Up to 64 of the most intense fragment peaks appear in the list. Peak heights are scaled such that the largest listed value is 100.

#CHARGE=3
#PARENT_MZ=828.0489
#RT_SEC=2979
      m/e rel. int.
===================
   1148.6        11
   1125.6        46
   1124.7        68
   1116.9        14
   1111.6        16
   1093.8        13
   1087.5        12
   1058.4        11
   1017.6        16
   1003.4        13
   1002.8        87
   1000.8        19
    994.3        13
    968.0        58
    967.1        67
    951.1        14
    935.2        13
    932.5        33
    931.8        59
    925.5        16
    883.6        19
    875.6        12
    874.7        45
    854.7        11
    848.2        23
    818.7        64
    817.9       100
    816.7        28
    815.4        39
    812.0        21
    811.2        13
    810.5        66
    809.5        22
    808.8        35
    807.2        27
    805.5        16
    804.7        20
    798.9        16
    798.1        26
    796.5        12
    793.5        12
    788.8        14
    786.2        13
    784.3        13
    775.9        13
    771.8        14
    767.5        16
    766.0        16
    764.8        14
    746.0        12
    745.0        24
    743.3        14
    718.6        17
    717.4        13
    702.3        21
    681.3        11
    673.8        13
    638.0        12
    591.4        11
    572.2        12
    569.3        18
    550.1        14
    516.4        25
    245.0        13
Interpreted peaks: 718.6 y6 | 817.9 y14^2 | 874.7 y15^2 | 931.8 y16^2 | 967.1 y17^2 | 1002.8 y18^2 | 1124.7 y20^2 | 550.1 b5 | 848.2 b8 | 766.0 b14-H2O^2 | 717.4 b7-H2O or b13-H2O^2
Likeliest peptide: SFDEAANLPFDDEPESGKRDDK, 90%
Modified residues: none
Precursor mass error: +12.8 ppm
Cleavages seen: 7 of 21
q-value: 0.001
Precursor neutral mass: 2481.125 Da

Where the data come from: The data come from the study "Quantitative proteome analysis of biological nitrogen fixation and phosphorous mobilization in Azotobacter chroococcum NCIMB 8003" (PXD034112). Experimental condition: organism: Azotobacter chroococcum; strain: NCIMB 8003; material: cells. The proteins had been digested by trypsin. MS2 spectra: CID, acquired on Orbitrap Fusion. Fragment tolerance: 0.5 m/z.